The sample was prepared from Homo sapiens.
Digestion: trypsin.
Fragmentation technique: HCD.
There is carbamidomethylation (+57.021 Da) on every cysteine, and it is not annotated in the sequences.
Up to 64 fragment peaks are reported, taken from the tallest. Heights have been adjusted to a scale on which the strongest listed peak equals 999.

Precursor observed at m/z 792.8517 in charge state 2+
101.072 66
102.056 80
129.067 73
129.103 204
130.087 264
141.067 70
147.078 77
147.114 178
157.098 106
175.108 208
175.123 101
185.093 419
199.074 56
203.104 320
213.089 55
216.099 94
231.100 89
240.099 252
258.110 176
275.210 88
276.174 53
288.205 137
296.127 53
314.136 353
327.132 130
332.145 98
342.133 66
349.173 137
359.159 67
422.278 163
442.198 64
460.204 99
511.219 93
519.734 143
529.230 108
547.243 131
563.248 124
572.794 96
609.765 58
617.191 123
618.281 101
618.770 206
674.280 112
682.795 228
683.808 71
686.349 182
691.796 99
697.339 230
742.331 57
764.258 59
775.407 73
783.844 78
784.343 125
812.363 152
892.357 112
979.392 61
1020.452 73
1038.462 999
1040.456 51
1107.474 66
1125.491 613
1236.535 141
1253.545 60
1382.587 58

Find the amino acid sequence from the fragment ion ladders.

Precursor neutral mass is 1583.689 Da (m/z 792.8517, charge state 2+).

Series: y; read from: C-terminus; start: water plus a proton (19.018):
y1 147.114: +128.096 = K
y2 275.210: +128.096 = K
y3 422.278: +147.068 = F
y5 697.339: +275.061 = a gap that may be C(+57.02) + D (this step gives no order)
y6 812.363: +115.024 = D
y8 1038.462: +226.099 = a gap that may be E + P (this step gives no order)
y9 1125.491: +87.029 = S
y10 1253.545: +128.054 = Q
y11 1382.587: +129.042 = maybe E
From the last y ion up to MH+: 202.11 = maybe T + T

b series, reading in from the N-terminus, initial value a proton (1.007):
b2 203.104: +202.097 = a gap that may be A + M, or T + T (this step gives no order)
b3 332.145: +129.041 = maybe E
b4 460.204: +128.059 = Q
b5 547.243: +87.039 = S

Reading, N- to C-terminus: (202.097 Da)(129.041 Da)QS(226.099 Da)D(275.061 Da)FKK (unresolved stretches are given as masses).

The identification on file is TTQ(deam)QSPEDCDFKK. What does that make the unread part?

The gap of 202.097 is TT, calculated 202.095.
The gap of 129.041 is Q(deam), calculated 129.043.
The gap of 226.099 is PE, calculated 226.095.
The gap of 275.061 is C(cam)D, calculated 275.058.
Whole peptide: calculated 1583.677 Da, measured 1583.689.

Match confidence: 99%
Peak labels: 101.072 [imm Q] | 102.056 [imm E] | 129.103 [y1-H2O] | 130.087 [y1-NH3] | 147.114 [y1] | 175.108 [a2] | 185.093 [b2-H2O] | 203.104 [b2] | 213.089 [internal TQ(deam)-H2O] | 216.099 [internal QS] | 231.100 [internal TQ(deam)] | 258.110 [internal Q(deam)Q] | 275.210 [y2] | 276.174 [internal FK] | 314.136 [b3-H2O] | 332.145 [b3] | 342.133 [internal PED] | 359.159 [internal TQ(deam)Q] | 422.278 [y3] | 442.198 [b4-H2O] | 460.204 [b4] | 511.219 [y8-NH3++] | 519.734 [y8++] | 529.230 [b5-H2O] | 547.243 [b5] | 563.248 [y9++] | 617.191 [internal PEDCD] | 618.281 [y10-H2O++] | 618.770 [y10-NH3++] | 682.795 [y11-H2O++] | 691.796 [y11++] | 697.339 [y5] | 742.331 [y12++] | 764.258 [internal PEDCDF] | 783.844 [p-H2O++] | 784.343 [p-NH3++] | 812.363 [y6] | 1020.452 [y8-H2O] | 1038.462 [y8] | 1107.474 [y9-H2O] | 1125.491 [y9] | 1236.535 [y10-NH3] | 1253.545 [y10] | 1382.587 [y11]